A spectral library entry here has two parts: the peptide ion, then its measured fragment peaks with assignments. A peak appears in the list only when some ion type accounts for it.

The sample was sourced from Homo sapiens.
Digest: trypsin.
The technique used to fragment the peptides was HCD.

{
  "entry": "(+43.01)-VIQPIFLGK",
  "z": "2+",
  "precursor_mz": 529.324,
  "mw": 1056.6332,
  "ms2": [[101.071, 15.8, "imm Q"], [115.086, 36.1, "a1"], [120.081, 24.6, "imm F"], [129.102, 18.5, "y1-H2O"], [130.086, 7.9, "y1-NH3"], [143.081, 43.8, "b1"], [147.112, 17.1, "y1"], [171.112, 7.0, "int. LG"], [183.148, 10.1, "int. PI-CO"], [187.108, 7.5, "y2-NH3"], [204.134, 13.8, "y2"], [211.143, 20.9, "int. PI"], [228.169, 5.0, "a2"], [242.149, 36.1, "int. IQ"], [256.165, 19.3, "b2"], [317.217, 14.1, "y3"], [358.211, 17.3, "int. PIF"], [464.286, 17.3, "y4"], [471.295, 6.6, "int. PIFL"], [577.370, 4.7, "y5"], [674.422, 100.0, "y6"], [785.454, 30.2, "y7-NH3"], [802.480, 10.6, "y7"], [915.563, 9.8, "y8"]]
}
How sure: 99%

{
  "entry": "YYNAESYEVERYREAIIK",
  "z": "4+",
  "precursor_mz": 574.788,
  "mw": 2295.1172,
  "ms2": [[102.055, 4.2, "imm E"], [129.102, 7.8, "y1-H2O"], [130.086, 8.9, "y1-NH3"], [136.076, 100.0, "imm Y"], [147.113, 13.0, "y1"], [158.092, 7.5, "int. NA-CO"], [186.087, 4.0, "int. NA"], [189.087, 4.5, "int. ES-CO"], [217.081, 3.0, "int. ES"], [260.196, 3.5, "y2"], [278.113, 3.6, "int. YN"], [299.138, 27.3, "a2"], [327.133, 3.7, "b2"], [570.288, 3.2, "prec-H2O++++"], [619.327, 3.3, "y15+++"], [657.337, 6.3, "y16+++"], [703.393, 2.6, "y11++"], [711.693, 2.5, "y17+++"], [784.920, 5.1, "y12++"], [828.440, 16.1, "y13++"], [883.950, 2.9, "y14-H2O++"], [884.454, 4.4, "y14-NH3++"], [892.961, 16.4, "y14++"], [985.496, 4.0, "y16++"]]
}
How sure: 99%